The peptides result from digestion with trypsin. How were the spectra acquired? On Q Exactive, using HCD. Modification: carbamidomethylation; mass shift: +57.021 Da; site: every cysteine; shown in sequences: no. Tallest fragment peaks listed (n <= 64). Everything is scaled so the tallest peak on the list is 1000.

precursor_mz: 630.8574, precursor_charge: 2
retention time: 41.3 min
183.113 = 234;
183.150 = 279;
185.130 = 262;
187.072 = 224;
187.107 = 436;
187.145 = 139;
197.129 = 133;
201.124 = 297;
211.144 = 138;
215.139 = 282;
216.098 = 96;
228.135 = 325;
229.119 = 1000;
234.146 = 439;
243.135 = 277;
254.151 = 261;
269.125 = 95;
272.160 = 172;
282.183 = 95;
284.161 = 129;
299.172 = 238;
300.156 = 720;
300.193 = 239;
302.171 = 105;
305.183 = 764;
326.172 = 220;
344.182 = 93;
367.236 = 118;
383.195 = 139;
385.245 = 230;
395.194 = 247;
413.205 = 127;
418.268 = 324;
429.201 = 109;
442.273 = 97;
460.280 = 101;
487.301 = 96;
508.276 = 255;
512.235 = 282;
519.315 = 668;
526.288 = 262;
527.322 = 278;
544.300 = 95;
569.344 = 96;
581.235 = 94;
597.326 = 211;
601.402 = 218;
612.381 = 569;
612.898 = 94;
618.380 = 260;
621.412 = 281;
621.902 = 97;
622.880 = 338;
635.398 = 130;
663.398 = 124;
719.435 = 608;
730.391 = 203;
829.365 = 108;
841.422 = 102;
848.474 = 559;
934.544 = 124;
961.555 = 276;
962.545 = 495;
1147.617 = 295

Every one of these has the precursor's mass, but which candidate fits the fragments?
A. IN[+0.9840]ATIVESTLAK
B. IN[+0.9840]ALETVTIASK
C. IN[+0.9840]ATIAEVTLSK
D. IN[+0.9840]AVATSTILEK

Answer: B
The matched b and y ions number 5 for A, 11 for B, 5 for C and 4 for D.

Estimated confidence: high
Ion assignments:
a(2): 201.124
b(2): 229.119
y(2): 234.146
a(3): 272.160
internal TVT-H2O: 284.161
b(3): 300.156
internal TVT: 302.171
y(3): 305.183
internal LET-H2O: 326.172
internal LET: 344.182
internal VTIA: 385.245
y(4): 418.268
internal N[+0.9840]ALE: 429.201
y(5): 519.315
y(6): 618.380
y(7): 719.435
y(8): 848.474
y(9): 961.555
y(11): 1147.617